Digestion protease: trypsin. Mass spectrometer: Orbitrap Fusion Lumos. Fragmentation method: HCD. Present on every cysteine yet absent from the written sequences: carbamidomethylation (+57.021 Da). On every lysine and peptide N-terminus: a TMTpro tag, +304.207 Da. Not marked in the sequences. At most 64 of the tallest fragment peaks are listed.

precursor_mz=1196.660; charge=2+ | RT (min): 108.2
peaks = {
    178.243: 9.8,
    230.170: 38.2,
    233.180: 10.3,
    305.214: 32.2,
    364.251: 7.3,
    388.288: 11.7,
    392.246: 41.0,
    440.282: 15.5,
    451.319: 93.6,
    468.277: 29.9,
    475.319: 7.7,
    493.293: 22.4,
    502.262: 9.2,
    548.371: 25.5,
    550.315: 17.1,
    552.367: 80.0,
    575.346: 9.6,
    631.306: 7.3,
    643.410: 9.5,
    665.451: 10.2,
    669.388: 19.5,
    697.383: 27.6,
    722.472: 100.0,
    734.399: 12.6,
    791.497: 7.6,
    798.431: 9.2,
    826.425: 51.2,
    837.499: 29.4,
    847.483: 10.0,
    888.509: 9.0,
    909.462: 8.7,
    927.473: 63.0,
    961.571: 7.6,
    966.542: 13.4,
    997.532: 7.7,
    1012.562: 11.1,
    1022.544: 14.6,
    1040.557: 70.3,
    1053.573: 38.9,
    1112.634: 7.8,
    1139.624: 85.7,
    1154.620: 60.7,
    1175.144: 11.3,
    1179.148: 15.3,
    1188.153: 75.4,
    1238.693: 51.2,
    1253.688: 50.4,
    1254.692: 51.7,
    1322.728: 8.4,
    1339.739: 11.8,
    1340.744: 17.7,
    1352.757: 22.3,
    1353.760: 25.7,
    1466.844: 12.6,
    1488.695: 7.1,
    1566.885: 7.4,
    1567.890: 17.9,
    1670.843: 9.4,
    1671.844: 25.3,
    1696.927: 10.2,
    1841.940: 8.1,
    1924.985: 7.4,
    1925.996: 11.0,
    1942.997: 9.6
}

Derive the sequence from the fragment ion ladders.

For the precursor at m/z 1196.660 in charge state 2+, the neutral mass is 2391.305 Da.

y ions, from the C-terminus, starting at water plus a proton (19.018):
y1 451.319: +432.301 = K(+304.21)
y2 552.367: +101.048 = T
y3 665.451: +113.084 = L/I
y4 722.472: +57.021 = G
y5 837.499: +115.027 = D
y6 966.542: +129.043 = E
y7 1053.573: +87.031 = S
y8 1154.620: +101.047 = T
y9 1253.688: +99.068 = V
y10 1352.757: +99.069 = V
y12 1566.885: +214.128 = a gap that could be L/I + T
The whole peptide (MH+) lies 825.43 above the last y ion, matching a gap (residues unknown)

b ions read from the N-terminal end; the starting point is a proton (1.007):
b1 392.246: +391.239 = S with the terminal +304.21
b2 493.293: +101.047 = T
b3 550.315: +57.022 = G
b4 697.383: +147.068 = F
b5 826.425: +129.042 = E
b6 927.473: +101.048 = T
b7 1040.557: +113.084 = L/I
b8 1139.624: +99.067 = V
b9 1238.693: +99.069 = V
b10 1339.739: +101.046 = T
b? 1670.843: +331.104 = a gap (residues unknown)

With a calculated mass of 2391.303 Da, STGFETLVVTSEDGITK is the matched peptide. The steps do not tell L from I, so the letters chosen there are not shown by the ladders.

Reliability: 99%
Annotation: tag ion 305.214 | a1 364.251 | b1 392.246 | y1 451.319 | b2 493.293 | b3 550.315 | y2 552.367 | y3 665.451 | a4 669.388 | b4 697.383 | y4 722.472 | a5 798.431 | b5 826.425 | y5 837.499 | b6-H2O 909.462 | b6 927.473 | y6 966.542 | a7 1012.562 | b7-H2O 1022.544 | b7 1040.557 | y7 1053.573 | b8 1139.624 | y8 1154.620 | precursor-NH3²⁺ 1188.153 | b9 1238.693 | y9 1253.688 | y9+i 1254.692 | b10 1339.739 | b10+i 1340.744 | y10 1352.757 | y10+i 1353.760 | y12 1566.885 | b13 1670.843